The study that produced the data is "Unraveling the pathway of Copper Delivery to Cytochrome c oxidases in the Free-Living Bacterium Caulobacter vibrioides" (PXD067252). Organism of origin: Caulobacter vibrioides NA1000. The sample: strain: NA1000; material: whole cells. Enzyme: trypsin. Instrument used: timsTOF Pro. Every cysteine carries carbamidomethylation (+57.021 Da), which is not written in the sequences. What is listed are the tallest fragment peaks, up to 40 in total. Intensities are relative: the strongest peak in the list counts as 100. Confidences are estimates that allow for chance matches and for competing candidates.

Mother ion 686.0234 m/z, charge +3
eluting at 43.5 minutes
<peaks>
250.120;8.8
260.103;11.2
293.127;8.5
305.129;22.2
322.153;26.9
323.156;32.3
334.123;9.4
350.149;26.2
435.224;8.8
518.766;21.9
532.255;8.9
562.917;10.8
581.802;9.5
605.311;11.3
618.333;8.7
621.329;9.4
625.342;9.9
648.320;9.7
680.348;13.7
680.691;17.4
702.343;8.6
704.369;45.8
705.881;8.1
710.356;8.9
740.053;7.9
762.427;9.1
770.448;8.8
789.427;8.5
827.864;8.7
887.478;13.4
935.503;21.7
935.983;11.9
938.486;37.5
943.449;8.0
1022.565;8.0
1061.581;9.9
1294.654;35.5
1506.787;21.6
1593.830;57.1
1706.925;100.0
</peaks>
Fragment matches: 625.342 is y5 | 938.486 is y8 | 1294.654 is y11 | 704.369 is y12++ | 1506.787 is y13 | 1593.830 is y14 | 1706.925 is y15 | 935.503 is y16++ | 350.149 is b2 | 762.427 is b6 | 581.802 is y10-H2O++ | 532.255 is b4-H2O | 322.153 is a2 | 680.348 is precursor-NH3+++
Top hit: WYLSVINEIAQNHDVVR (0.99)
Molecular formula: C93H142N26O27; Explained intensity: 58%; Bonds covered: 8 of 16; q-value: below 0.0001; Source protein: Nucleotidyltransferase family protein (CCNA_01210, A0A0H3C7D9); Position in protein: 201-217; Taxon: Caulobacter vibrioides; Neutral mass: 2055.048 Da; Stretches of unproven order: N7-I9, A10-N12, H13-R17